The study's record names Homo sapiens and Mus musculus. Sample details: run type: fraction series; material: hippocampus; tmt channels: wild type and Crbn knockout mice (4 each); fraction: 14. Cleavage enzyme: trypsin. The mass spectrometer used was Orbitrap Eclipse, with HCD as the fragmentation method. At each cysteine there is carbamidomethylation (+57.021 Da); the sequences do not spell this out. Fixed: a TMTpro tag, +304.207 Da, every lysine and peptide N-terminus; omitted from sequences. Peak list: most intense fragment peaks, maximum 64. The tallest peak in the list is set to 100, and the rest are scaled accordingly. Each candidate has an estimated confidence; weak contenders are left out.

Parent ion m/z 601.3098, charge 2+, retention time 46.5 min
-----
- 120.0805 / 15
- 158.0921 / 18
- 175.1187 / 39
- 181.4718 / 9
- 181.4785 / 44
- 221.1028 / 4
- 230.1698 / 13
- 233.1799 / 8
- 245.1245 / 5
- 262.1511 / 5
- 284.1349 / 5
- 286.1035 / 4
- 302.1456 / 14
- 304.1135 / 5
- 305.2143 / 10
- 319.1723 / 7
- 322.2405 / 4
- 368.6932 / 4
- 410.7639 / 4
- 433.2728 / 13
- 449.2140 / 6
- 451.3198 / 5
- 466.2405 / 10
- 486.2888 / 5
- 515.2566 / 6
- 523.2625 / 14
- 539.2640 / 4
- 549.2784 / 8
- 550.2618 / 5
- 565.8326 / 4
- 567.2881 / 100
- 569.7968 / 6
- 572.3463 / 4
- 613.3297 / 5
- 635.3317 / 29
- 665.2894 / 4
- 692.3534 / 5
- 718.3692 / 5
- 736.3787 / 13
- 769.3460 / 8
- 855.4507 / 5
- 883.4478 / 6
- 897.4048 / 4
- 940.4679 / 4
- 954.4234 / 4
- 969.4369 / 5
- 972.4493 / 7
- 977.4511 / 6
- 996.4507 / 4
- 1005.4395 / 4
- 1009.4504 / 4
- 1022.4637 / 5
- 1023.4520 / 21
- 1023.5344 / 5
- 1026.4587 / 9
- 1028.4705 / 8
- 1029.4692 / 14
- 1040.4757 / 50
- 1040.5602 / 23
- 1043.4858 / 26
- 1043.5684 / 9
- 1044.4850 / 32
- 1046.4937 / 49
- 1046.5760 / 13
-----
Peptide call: QSDTFGSR
Chance of being right: 99%
Calculated monoisotopic mass: 1200.6060 Da
Mass error: -0.8 ppm
Protein match: Proline-rich coiled-coil 2B (Prrc2b, F8WHT3)
Location: 1272-1279
Organism: Mus musculus
Neutral mass: 1200.605 Da
Order taken from the database: S2-D3
Fragment ions: 175.1187 [y1], 262.1511 [y2], 319.1723 [y3], 466.2405 [y4], 567.2881 [y5], 769.3460 [y7], 433.2728 [b1], 635.3317 [b3], 736.3787 [b4], 883.4478 [b5], 940.4679 [b6], 158.0921 [y1-NH3], 245.1245 [y2-NH3], 302.1456 [y3-NH3], 449.2140 [y4-NH3], 549.2784 [y5-H2O], 550.2618 [y5-NH3], 665.2894 [y6-NH3], 718.3692 [b4-H2O], 855.4507 [a5], 286.1035 [internal SDT-H2O], 304.1135 [internal SDT], 120.0805 [Imm-F], 305.2143 [whole tag]